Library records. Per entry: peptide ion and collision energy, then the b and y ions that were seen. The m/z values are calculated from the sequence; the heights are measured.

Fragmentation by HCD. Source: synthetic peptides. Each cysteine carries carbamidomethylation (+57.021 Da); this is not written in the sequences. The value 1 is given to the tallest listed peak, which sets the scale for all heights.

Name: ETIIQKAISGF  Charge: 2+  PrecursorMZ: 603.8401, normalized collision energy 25
BEGIN PEAKS
166.086[0.63] <y1>
223.108[0.54] <y2>
231.098[0.26] <b2>
310.140[0.61] <y3>
344.182[0.34] <b3>
392.732[0.01] <b7(2+)>
423.224[0.06] <y4>
432.253[0.20] <y8(2+)>
457.266[0.17] <b4>
488.795[0.14] <y9(2+)>
494.261[0.05] <y5>
521.301[0.11] <b10(2+)>
539.319[0.05] <y10(2+)>
585.324[0.12] <b5>
622.356[0.54] <y6>
713.419[0.03] <b6>
750.414[1.00] <y7>
784.456[0.16] <b7>
863.499[0.93] <y8>
897.540[0.47] <b8>
976.583[0.36] <y9>
984.572[0.16] <b9>
1041.594[0.11] <b10>
1077.630[0.02] <y10>
END PEAKS

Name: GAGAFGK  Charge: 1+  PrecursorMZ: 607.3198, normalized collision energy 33
BEGIN PEAKS
129.066[0.08] <b2>
147.113[0.35] <y1>
186.087[0.36] <b3>
204.134[0.73] <y2>
257.124[0.54] <b4>
351.203[1.00] <y3>
404.193[0.12] <b5>
422.240[0.16] <y4>
461.214[0.05] <b6>
479.261[0.28] <y5>
550.298[0.06] <y6>
END PEAKS

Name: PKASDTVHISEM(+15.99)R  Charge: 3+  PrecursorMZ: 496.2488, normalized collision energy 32
BEGIN PEAKS
175.119[0.14] <y1>
226.155[0.35] <b2>
297.192[0.11] <b3>
322.154[0.19] <y2>
394.690[0.54] <y6(2+)>
418.717[0.35] <b8(2+)>
444.224[0.08] <y7(2+)>
451.197[0.03] <y3>
475.259[0.31] <b9(2+)>
494.748[0.09] <y8(2+)>
499.251[0.06] <b5>
518.775[0.04] <b10(2+)>
538.229[0.66] <y4>
552.261[0.09] <y9(2+)>
583.296[0.08] <b11(2+)>
595.777[0.25] <y10(2+)>
600.299[0.17] <b6>
631.296[1.00] <y11(2+)>
651.313[0.57] <y5>
695.343[0.54] <y12(2+)>
699.367[0.27] <b7>
788.372[0.40] <y6>
836.426[0.05] <b8>
887.440[0.07] <y7>
988.488[0.03] <y8>
1190.547[0.03] <y10>
END PEAKS

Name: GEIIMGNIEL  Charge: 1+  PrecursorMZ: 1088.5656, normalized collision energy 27
BEGIN PEAKS
300.155[0.41] <b3>
413.239[0.40] <b4>
544.280[0.23] <b5>
601.301[0.09] <b6>
676.333[0.29] <y6>
715.344[0.52] <b7>
789.417[0.14] <y7>
828.428[1.00] <b8>
957.471[0.60] <b9>
END PEAKS

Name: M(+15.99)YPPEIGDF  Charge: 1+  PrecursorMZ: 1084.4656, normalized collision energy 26
BEGIN PEAKS
311.106[0.02] <b2>
408.159[0.05] <b3>
634.254[0.05] <b5>
677.314[0.04] <y6>
747.338[0.09] <b6>
774.367[1.00] <y7>
804.360[0.02] <b7>
919.387[0.01] <b8>
END PEAKS

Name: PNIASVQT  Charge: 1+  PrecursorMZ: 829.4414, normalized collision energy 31
BEGIN PEAKS
212.103[1.00] <b2>
325.187[0.83] <b3>
396.224[0.57] <b4>
483.256[0.27] <b5>
582.325[0.22] <b6>
END PEAKS